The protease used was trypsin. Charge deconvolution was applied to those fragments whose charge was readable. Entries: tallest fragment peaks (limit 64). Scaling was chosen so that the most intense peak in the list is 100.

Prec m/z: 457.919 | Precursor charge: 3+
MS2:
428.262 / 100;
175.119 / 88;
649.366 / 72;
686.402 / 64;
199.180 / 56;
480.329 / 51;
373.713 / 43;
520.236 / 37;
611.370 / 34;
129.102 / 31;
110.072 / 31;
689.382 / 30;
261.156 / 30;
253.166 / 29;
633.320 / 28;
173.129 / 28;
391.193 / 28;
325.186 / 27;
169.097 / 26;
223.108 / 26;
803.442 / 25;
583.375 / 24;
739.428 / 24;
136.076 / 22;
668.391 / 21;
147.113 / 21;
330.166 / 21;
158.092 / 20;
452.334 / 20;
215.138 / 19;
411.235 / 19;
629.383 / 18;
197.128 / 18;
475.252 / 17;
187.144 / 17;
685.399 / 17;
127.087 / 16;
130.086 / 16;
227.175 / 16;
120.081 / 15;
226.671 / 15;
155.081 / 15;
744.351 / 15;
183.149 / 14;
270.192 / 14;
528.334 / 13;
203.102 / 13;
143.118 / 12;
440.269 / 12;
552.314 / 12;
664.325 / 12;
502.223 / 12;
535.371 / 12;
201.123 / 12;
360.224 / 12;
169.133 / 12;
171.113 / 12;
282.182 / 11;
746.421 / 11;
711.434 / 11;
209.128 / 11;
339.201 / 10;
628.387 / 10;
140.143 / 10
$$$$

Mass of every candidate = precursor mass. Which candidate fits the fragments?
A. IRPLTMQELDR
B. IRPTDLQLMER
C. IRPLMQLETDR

C - IRPLMQLETDR.

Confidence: 99%
Peak annotations: 127.09: b2-17(2+), 158.09: y1-17, 175.12: y1, 253.17: b2-17, 270.19: b2, 391.19: y3, 452.33: a4, 480.33: b4, 502.22: y4-18, 520.24: y4, 583.38: a5, 611.37: b5, 633.32: y5, 711.43: a6, 739.43: b6, 744.35: y6-17